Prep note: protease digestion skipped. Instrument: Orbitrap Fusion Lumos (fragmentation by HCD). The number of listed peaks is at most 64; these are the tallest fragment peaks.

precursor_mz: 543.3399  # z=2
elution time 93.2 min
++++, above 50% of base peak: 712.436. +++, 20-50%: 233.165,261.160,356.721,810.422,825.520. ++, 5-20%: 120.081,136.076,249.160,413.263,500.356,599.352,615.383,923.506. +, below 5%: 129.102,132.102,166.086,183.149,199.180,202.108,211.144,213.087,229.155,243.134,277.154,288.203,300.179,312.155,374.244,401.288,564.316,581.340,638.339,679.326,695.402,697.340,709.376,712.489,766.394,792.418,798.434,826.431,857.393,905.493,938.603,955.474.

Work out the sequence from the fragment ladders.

The precursor, m/z 543.3399 with charge state 2+, has neutral mass 1084.665 Da.

y series, C-terminal residue first, counted from water plus a proton (19.018):
y1 132.102: +113.084 = L/I
y2 288.203: +156.101 = R
y3 401.288: +113.085 = L/I
y4 500.356: +99.068 = V
y5 615.383: +115.027 = D
y6 712.436: +97.053 = P
y7 825.520: +113.084 = L/I
y8 938.603: +113.083 = L/I
How far from the last y ion to MH+? 147.07 = F

b ladder (N-terminus first), start = proton (1.007):
b2 261.160: +260.153 = a gap that could be F + L/I
b3 374.244: +113.084 = L/I

FLLPDVIRI matches; calculated mass 1084.664 Da. The masses do not tell L from I, so that choice is not read from the ladders.

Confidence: secure
Matched peaks: y6 at 712.436, b2 at 261.160, a2 at 233.165, y7 at 825.520, y6²⁺ at 356.721, immonium F at 120.081, y4 at 500.356, y5 at 615.383, y7²⁺ at 413.263, y1 at 132.102, y8 at 938.603, b3 at 374.244, y6-NH3 at 695.402, int. PD at 213.087, y3 at 401.288, int. PDV at 312.155, y2 at 288.203, int. PDVIR at 581.340, int. LP at 211.144, int. LP-CO at 183.149